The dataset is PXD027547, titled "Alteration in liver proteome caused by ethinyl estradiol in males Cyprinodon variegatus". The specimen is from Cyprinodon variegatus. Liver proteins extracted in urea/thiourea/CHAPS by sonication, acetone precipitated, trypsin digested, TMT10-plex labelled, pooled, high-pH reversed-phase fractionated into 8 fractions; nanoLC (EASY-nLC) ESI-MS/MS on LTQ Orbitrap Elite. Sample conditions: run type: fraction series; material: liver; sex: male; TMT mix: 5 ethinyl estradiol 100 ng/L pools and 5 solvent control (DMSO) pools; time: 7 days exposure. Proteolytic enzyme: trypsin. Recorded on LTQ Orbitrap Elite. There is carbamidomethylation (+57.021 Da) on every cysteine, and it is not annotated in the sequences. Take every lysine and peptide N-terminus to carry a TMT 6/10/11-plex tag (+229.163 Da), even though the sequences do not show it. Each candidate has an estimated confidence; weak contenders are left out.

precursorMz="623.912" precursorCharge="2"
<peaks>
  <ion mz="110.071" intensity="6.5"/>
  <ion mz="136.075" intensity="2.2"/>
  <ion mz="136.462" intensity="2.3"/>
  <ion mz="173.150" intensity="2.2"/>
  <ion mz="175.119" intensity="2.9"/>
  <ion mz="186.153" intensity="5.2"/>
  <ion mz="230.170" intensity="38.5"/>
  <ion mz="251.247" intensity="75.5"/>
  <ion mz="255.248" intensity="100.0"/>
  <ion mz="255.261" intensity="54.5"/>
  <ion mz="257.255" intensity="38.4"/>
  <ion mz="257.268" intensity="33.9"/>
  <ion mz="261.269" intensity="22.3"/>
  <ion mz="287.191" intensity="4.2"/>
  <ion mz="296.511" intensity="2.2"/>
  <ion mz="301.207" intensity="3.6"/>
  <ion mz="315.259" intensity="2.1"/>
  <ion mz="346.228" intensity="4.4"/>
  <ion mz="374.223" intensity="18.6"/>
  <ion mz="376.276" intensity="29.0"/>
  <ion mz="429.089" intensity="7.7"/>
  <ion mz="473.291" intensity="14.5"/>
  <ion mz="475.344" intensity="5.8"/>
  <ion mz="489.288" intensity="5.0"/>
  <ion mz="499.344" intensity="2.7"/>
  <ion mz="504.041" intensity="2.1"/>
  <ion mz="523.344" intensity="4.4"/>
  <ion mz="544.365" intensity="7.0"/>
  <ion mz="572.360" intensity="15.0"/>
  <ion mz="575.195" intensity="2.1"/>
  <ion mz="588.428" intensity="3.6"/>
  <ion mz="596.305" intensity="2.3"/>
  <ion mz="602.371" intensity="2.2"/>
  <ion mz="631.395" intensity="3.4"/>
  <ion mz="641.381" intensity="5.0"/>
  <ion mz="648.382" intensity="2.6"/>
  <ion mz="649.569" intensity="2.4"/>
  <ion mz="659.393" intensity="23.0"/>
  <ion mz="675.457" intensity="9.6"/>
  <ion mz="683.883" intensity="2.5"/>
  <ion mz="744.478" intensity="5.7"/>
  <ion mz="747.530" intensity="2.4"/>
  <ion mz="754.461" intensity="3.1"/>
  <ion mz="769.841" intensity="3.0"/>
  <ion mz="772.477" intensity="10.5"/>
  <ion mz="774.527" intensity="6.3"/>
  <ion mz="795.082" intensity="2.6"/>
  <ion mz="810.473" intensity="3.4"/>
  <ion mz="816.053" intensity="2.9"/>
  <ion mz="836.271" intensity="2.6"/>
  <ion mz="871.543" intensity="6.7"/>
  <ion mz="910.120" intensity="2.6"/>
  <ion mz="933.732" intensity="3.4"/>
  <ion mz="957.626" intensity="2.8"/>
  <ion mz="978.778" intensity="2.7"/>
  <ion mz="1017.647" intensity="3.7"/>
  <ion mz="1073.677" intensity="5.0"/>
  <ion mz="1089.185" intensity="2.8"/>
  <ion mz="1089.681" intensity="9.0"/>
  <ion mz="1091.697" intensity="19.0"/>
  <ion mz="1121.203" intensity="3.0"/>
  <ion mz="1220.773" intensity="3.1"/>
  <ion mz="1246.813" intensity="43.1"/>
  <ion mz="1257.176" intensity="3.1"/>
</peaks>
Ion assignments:
ion	m/z
y1 +K	376.276
y2 +V	475.344
y3 +L	588.428
y4 +S	675.457
y5 +V	774.527
b1 +G	287.191
b2 +S	374.223
b3 +V	473.291
b4 +V	572.360
b5 +S	659.393
b6 +L	772.477
b7 +V	871.543
b5-H2O	641.381
b6-H2O	754.461
a2	346.228
a4	544.365
a5	631.395
a6	744.478
precursor	1246.813
tag ion	230.170
Plausible peptides:
- GSVVSLVK [near certain]
Modifications: only the fixed ones
Bonds covered: 7 of 7
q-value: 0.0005
Protein match: FAD synthase (A0A3Q2DK69)
Protein's organism: Cyprinodon variegatus
Neutral mass: 1245.809 Da
Residues whose order the peaks leave open: none